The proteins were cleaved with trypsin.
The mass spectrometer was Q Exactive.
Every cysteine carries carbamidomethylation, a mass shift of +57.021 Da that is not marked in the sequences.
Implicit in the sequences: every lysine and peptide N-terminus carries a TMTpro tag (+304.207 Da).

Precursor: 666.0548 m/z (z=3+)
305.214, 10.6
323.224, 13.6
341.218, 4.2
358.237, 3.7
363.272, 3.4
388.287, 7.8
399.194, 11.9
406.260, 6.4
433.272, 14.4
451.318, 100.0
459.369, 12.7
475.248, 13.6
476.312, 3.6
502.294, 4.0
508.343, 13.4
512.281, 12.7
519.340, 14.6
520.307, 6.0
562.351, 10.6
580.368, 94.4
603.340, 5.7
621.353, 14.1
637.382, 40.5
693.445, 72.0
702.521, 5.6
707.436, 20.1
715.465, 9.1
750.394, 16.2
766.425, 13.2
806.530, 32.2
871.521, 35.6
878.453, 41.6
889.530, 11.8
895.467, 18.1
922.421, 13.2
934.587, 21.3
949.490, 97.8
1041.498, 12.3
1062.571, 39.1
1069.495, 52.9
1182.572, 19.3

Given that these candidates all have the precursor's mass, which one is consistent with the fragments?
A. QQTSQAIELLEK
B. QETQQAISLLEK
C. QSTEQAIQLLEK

Answer: C (QSTEQAIQLLEK).

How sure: 99%
Marked peaks:
mz,ion
451.318,y1
949.490,b6
693.445,y3
878.453,b5
1062.571,b7
806.530,y4
934.587,y5
750.394,b4
433.272,b1
621.353,b3
562.351,y2-H2O
305.214,whole tag
520.307,b2
603.340,b3-H2O
502.294,b2-H2O